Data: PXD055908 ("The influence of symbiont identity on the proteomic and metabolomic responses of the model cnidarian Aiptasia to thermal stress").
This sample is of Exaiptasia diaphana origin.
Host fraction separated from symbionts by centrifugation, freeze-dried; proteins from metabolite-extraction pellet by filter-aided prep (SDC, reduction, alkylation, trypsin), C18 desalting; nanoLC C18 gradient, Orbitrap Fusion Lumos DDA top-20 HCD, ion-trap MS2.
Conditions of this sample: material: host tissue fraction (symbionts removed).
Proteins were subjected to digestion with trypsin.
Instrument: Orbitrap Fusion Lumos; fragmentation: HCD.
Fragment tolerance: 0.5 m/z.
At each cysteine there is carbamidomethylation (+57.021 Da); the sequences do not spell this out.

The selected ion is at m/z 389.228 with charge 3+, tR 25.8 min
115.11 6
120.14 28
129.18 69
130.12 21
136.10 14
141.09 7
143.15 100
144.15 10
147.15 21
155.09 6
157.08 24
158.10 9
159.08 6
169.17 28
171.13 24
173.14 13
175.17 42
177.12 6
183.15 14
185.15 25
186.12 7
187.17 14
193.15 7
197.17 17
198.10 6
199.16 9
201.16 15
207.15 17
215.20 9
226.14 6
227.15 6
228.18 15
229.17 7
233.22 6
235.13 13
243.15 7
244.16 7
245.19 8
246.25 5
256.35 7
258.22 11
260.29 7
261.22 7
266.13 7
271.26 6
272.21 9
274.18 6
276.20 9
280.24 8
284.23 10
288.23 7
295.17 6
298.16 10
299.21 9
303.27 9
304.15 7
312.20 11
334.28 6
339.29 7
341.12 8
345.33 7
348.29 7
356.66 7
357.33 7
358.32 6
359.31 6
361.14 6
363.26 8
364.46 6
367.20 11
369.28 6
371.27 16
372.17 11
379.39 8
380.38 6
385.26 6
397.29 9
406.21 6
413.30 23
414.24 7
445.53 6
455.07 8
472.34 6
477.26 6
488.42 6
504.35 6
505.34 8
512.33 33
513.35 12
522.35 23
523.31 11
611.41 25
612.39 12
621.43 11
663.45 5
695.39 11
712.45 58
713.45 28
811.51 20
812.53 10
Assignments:
175.17,y1
312.20,y2
413.30,y3
207.15,y3^2
512.33,y4
611.41,y5
712.45,y6
811.51,y7
171.13,b2
258.22,b3
295.17,y2-NH3
695.39,y6-NH3
143.15,a2
414.24,y3 13C
513.35,y4 13C
612.39,y5 13C
713.45,y6 13C
812.53,y7 13C
Candidate: GISPVTVVTHR
Assignment confidence: medium
Not ruled out: GLSPVTVVTHR - very low
The I/L forms fit the peaks equally well.
Precursor neutral mass: 1164.662 Da